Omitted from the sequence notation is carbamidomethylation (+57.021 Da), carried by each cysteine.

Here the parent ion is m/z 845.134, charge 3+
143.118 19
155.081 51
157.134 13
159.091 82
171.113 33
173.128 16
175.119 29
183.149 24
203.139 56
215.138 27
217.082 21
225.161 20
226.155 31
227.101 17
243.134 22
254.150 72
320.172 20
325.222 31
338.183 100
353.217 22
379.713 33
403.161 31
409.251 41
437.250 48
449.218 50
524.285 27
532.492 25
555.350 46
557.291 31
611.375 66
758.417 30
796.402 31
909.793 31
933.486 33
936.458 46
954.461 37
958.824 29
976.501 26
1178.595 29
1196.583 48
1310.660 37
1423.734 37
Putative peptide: LSHVSTGGGASLELLEGKELPGVVAL
Est. probability: 0.90
Formula: C112H189N29O37
Bonds covered: 9 of 25
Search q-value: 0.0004
Protein: Phosphoglycerate kinase (MMYC01_206016, A0A175W3X8)
Location: 389-414
Residues whose order the peaks leave open: L1-H3, T6-G9, A10-S11, L12-E13, L14-E19, P21-V24, A25-L26
Peak identities: 173.128 = a2 | 203.139 = y2 | 254.150 = int. PGV | 320.172 = b3-H2O | 338.183 = b3 | 353.217 = int. PGVV | 437.250 = b4 | 524.285 = b5 | 555.350 = y6 | 796.402 = b9 | 933.486 = b19^2 | 936.458 = b11-H2O | 954.461 = b11 | 1178.595 = b13-H2O | 1196.583 = b13

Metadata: Organism: Madurella mycetomatis. Digested with trypsin. Acquisition: HCD on Q Exactive.